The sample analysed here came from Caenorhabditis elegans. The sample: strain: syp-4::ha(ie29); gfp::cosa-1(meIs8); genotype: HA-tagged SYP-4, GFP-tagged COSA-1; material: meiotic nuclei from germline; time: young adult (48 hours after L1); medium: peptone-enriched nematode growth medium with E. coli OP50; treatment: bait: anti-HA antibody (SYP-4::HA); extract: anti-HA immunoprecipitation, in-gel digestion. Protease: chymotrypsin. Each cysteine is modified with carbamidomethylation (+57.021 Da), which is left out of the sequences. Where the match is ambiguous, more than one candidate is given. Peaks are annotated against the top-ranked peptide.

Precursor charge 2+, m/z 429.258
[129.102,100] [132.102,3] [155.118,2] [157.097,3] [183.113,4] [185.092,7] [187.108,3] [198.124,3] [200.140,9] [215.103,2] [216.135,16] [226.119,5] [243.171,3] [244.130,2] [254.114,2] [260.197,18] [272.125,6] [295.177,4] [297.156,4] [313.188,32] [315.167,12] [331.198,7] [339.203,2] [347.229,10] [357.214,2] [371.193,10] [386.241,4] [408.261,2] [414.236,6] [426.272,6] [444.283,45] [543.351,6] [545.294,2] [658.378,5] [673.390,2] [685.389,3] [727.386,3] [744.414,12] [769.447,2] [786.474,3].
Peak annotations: y_1 +L at 132.102, y_2 +K at 260.197, y_3 +S at 347.229, y_4 +P at 444.283, y_5 +V at 543.351, y_6 +D at 658.378, y_7 +K at 786.474, b_2 +AK at 200.140, b_3 +D at 315.167, b_4 +V at 414.236, y_2-NH3 at 243.171, y_4-H2O at 426.272, y_7-NH3 at 769.447, b_2-NH3 at 183.113, b_3-H2O at 297.156, a_4 at 386.241, int PSK-H2O at 295.177, int PSK at 313.188
Candidate sequences:
- AKDVPSKL (confidence 99%)
Mods: none | Calculated mass: 856.5018 Da | Explained intensity: 47% | Bond coverage: 7 of 7 | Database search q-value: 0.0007 | Organism: Caenorhabditis elegans | Measured neutral mass: 856.501 Da | Peptide ends: one end was not made by the enzyme | Order taken from the database: none